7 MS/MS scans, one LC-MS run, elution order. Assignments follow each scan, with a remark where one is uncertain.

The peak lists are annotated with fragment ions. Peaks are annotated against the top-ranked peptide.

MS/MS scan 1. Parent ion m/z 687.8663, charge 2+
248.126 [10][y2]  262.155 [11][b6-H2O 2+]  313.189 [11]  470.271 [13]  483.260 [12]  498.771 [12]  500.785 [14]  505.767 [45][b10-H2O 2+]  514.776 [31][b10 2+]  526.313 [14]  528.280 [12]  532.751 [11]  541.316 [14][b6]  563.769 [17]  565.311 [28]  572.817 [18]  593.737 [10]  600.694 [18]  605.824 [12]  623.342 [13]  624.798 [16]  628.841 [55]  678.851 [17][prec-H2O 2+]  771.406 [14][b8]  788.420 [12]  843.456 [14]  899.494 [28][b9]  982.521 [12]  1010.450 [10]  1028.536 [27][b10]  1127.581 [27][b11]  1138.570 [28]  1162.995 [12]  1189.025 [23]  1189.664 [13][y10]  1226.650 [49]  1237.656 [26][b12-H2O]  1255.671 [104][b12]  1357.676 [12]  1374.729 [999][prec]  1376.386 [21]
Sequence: GGAAKRETKEVQT
How sure: good
Close rivals: none in contention

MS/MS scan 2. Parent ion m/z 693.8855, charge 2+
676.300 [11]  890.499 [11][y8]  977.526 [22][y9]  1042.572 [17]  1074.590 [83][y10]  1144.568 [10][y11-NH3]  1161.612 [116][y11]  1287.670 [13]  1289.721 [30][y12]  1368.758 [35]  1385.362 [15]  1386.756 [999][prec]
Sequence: PKSPSASKSRLQT
How sure: good
Close rivals: none in contention

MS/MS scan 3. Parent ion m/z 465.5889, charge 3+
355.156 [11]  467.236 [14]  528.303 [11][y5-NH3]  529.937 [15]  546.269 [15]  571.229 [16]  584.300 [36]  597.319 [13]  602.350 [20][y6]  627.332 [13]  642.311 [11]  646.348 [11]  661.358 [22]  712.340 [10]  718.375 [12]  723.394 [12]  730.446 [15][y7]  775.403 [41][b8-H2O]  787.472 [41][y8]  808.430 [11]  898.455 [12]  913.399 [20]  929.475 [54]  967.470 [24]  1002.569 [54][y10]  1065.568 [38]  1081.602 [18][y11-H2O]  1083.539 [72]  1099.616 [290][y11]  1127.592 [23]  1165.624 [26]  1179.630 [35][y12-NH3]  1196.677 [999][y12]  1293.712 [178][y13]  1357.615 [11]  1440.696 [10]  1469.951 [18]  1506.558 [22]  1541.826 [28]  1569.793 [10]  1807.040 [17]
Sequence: TPPPSQGKGRGLSL
How sure: good
Close rivals: none in contention

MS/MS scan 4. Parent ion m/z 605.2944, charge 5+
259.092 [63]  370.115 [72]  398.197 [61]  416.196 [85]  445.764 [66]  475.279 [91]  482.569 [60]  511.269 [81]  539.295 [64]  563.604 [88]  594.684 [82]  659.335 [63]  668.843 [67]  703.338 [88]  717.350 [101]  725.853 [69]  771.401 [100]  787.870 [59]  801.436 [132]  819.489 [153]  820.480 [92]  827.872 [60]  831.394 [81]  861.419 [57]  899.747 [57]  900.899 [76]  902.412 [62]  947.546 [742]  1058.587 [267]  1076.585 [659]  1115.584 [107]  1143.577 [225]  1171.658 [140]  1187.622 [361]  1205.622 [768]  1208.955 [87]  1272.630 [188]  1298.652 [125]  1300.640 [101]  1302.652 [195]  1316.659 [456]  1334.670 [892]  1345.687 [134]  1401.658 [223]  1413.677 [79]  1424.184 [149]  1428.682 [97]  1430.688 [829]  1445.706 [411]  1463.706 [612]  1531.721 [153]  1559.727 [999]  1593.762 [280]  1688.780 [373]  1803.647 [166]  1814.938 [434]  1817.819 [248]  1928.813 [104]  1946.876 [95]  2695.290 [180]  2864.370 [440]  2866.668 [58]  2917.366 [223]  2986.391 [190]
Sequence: none found

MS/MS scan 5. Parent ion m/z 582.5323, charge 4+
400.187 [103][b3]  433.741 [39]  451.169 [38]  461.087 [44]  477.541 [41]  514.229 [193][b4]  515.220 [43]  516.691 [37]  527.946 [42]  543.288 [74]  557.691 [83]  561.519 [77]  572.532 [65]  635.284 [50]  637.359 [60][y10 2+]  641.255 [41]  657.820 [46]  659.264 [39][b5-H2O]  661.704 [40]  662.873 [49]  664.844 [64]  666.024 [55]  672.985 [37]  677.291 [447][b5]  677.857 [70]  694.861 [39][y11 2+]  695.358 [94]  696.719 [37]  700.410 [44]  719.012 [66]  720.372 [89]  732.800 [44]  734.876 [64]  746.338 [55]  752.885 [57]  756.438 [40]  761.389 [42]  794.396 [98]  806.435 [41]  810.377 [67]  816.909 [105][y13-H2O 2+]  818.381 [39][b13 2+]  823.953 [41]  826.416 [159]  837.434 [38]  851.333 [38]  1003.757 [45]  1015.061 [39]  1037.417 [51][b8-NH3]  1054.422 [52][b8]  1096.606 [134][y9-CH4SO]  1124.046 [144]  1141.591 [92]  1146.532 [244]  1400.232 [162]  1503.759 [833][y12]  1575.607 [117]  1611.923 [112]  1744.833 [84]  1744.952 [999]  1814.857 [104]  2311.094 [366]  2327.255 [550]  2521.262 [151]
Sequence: RNENYFDDIPRSKLERQM[+15.9949]
How sure: good
Close rivals: none in contention

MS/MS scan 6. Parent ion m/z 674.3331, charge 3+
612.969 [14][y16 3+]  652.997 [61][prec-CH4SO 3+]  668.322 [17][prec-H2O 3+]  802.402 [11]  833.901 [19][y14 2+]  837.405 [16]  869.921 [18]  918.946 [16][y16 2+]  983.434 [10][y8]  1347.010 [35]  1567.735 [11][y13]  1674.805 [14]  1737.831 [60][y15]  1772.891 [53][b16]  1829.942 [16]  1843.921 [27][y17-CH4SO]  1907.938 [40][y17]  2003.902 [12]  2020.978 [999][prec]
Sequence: [+42.0106]-AAVAVAVREESRSEM[+15.9949]KTE
How sure: good
Close rivals: none in contention

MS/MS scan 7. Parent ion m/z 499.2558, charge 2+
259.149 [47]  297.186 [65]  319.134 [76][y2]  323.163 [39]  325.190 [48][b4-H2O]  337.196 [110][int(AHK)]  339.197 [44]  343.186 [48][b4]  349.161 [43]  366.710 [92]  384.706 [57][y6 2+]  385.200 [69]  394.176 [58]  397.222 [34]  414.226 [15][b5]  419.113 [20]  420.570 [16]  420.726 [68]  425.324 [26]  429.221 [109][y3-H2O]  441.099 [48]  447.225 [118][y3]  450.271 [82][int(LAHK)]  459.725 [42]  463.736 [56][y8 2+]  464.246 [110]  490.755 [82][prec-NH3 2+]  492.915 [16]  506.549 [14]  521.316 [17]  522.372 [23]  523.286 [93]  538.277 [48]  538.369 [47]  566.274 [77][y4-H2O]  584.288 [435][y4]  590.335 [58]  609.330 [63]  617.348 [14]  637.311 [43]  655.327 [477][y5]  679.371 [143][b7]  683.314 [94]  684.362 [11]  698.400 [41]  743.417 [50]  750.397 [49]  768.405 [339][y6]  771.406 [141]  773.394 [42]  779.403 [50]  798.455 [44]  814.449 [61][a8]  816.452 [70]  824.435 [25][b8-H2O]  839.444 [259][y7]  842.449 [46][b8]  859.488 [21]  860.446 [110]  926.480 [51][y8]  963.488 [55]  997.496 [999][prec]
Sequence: ASALAHKYH
How sure: firm
Close rivals: none in contention

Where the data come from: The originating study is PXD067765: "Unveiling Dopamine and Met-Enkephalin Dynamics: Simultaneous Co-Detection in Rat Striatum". Species of origin: Rattus norvegicus. Recorded for this sample: material: striatal slice releasate; extract: C18 microbead capture. Enzyme field: none; sample not digested. Instrument = timsTOF Pro 2.